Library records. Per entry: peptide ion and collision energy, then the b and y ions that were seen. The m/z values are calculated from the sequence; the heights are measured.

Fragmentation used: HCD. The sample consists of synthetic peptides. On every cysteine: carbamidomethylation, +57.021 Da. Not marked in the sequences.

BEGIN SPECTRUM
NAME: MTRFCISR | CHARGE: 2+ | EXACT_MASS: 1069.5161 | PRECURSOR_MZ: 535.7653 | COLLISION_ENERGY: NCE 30
       mz Abundance     label
  175.119       600        y1
  389.197       200        b3
  536.265     10000        b4
  682.334       500        y5
  696.296       200        b5
  809.380       200        b6
  896.412       300        b7
END SPECTRUM

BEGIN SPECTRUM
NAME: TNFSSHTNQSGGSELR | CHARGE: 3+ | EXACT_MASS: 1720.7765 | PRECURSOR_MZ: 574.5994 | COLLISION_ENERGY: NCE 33
       mz Abundance     label
  175.119      1899        y1
  216.098      8999        b2
  252.642       200      y4²⁺
  288.203      3899        y2
  363.166       700        b3
  417.246       800        y3
  445.194       800      b8²⁺
  504.278      1200        y4
  561.299      3101        y5
  593.284      2900     y11²⁺
  618.321     10000        y6
  636.800      2600     y12²⁺
  674.289       700        b6
  680.316      5000     y13²⁺
  705.353      8101        y7
  753.850      8901     y14²⁺
  775.337       300        b7
  810.872      1600     y15²⁺
  833.411      1600        y8
  889.380      1100        b8
  947.454      3101        y9
 1017.438       200        b9
 1048.502      3601       y10
 1185.561       500       y11
 1272.593       200       y12
END SPECTRUM

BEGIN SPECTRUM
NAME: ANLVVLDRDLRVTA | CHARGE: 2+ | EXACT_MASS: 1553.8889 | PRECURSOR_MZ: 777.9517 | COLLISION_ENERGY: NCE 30
       mz Abundance     label
  186.087      1500        b2
  191.103       400        y2
  299.171      2000        b3
  398.240      1500        b4
  415.746      5098      y7²⁺
  446.272       300        y4
  497.308       700        b5
  559.356     10000        y5
  579.336       300     y10²⁺
  633.370      1500     b11²⁺
  674.383       300        y6
  682.904       400     b12²⁺
  685.412       300     y12²⁺
  725.419       500        b7
  733.428       700     b13²⁺
  742.433      4500     y13²⁺
  830.484       900        y7
  996.547      8301        b9
END SPECTRUM

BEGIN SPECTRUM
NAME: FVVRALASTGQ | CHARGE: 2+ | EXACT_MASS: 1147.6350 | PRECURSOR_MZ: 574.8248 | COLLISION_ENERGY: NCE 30
       mz Abundance     label
  147.076     10000        y1
  204.098      8799        y2
  247.144      1200        b2
  305.146      2200        y3
  346.213       200        b3
  379.240       300      b7²⁺
  392.178      1300        y4
  463.215       900        y5
  502.314       700        b4
  573.351       600        b5
  576.299       100        y6
  686.435      3301        b6
  757.472      5498        b7
  803.437       700        y8
  844.504      3301        b8
  902.505      2500        y9
  945.552      4700        b9
 1001.574      1000       y10
 1002.573      5098       b10
END SPECTRUM

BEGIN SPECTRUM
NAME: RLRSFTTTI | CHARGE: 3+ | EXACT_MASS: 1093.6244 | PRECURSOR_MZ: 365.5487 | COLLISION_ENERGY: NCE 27
       mz Abundance     label
  132.102     10000        y1
  213.650       549      b3²⁺
  233.150      1648        y2
  257.166       769      b4²⁺
  330.701      1428      b5²⁺
  381.224      3076      b6²⁺
  431.748      7910      b7²⁺
  482.272      9121      b8²⁺
  761.442       110        b6
END SPECTRUM